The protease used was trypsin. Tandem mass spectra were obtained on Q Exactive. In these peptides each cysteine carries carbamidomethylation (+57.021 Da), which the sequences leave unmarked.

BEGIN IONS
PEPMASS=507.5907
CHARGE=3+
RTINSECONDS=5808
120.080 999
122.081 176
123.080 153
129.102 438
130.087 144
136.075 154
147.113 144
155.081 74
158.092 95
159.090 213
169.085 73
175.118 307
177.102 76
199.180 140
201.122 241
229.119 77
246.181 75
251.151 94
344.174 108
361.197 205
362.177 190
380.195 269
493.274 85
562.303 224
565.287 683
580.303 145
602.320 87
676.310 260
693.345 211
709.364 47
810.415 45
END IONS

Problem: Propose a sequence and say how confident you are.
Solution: ELHLSFTQGFWR, 99%

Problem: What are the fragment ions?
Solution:
120.08,immonium F
158.09,y1-NH3+
159.09,immonium W
175.12,y1+
201.12,int LS
251.15,int LH
344.17,y2-NH3+
361.20,y2+
362.18,b3-H2O+
380.20,b3+
493.27,b4+
562.30,b5-H2O+
565.29,y4+
580.30,b5+
676.31,y5-NH3+
693.35,y5+
709.36,b6-H2O+
810.42,b7-H2O+